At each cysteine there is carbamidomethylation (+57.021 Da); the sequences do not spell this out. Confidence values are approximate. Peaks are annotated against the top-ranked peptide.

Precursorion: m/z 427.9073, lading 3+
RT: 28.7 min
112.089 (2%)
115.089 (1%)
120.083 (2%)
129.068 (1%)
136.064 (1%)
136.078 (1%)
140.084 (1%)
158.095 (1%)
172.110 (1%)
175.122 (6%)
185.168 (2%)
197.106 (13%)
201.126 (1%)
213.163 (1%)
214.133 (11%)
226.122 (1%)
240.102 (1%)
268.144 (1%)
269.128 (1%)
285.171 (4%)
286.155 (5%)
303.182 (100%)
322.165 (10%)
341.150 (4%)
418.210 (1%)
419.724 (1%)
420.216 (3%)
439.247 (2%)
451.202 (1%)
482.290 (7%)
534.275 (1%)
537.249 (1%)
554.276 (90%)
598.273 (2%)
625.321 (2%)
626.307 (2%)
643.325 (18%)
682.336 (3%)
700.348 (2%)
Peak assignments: none
Candidates: none found
Observed mass: 1280.700 Da

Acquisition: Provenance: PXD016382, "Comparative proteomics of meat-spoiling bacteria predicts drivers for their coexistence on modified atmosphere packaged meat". Recorded for this sample: material: bacterial cells; medium: meat simulation medium; time: exponential growth phase. Enzymatic digestion was performed using trypsin. Acquisition details: instrument Q Exactive HF-X, fragmentation HCD.